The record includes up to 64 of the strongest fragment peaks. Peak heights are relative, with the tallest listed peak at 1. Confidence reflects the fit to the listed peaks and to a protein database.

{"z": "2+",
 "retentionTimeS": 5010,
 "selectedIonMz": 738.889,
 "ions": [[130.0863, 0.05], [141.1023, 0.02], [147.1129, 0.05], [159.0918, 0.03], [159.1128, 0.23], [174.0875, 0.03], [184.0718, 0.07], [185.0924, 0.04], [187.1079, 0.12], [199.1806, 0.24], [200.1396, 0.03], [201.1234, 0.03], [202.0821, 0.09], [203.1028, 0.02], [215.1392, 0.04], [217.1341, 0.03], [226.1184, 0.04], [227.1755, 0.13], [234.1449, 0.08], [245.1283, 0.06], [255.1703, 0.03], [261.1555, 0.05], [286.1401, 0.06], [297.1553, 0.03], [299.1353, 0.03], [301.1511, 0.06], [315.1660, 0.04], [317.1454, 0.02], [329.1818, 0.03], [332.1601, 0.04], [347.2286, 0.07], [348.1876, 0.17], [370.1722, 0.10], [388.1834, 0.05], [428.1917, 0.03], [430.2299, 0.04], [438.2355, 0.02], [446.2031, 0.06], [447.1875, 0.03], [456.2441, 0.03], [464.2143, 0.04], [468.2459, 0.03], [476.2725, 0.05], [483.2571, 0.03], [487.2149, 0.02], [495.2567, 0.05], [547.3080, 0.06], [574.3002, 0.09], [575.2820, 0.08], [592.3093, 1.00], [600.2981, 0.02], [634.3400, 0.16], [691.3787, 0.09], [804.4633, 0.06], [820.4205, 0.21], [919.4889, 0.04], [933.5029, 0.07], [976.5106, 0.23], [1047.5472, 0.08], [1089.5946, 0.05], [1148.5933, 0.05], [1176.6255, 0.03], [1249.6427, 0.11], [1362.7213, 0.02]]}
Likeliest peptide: SVNSLGDLVPFSNK, 99%
Molecular formula: C65H105N17O22
Intensity explained: 62%
Bond coverage: 12 of 13
Protein: allene-oxide cyclase (KK1_019437, A0A151TCR4)
Taxon: Cajanus cajan
Measured neutral mass: 1475.763 Da
Order not fixed by the main ion series: S1-V2
Ions assigned: 592.31 y5, 159.11 a2, 976.51 y9, 348.19 y3, 187.11 b2, 370.17 b4-H2O, 202.08 NS internal, 691.38 y6, 574.30 y5-H2O, 575.28 y5-NH3, 184.07 NS-H2O internal, 286.14 LGD internal, 245.13 PF internal, 446.20 PFSN internal, 301.15 b3, 804.46 y7, 495.26 y4, 261.16 y2, 130.09 y1-NH3, 1089.59 y10, 388.18 b4, 147.11 y1, 315.17 NSL internal, 919.49 y8, 332.16 PFS internal, 297.16 NSL-H2O internal, 1176.63 y11, 201.12 SL internal, 174.09 NS-CO internal, 217.13 PF-CO internal, 483.26 b5-H2O
Likely also present: ILTTNLWSAELSK, charge 2, m/z 738.41; its peaks: 227.18 b2, 234.14 y2, 347.23 y3, 476.27 y4, 547.31 y5, 634.34 y6, 820.42 y7, 933.50 y8, 1047.55 y9, 1148.59 y10, 1249.64 y11, 1362.72 y12

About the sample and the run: The material is from Cajanus cajan. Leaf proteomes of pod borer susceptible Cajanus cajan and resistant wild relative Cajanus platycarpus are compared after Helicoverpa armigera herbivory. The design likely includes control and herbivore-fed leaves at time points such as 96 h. Sample details: material: leaf. Protease used: trypsin. Data were collected on Q Exactive HF.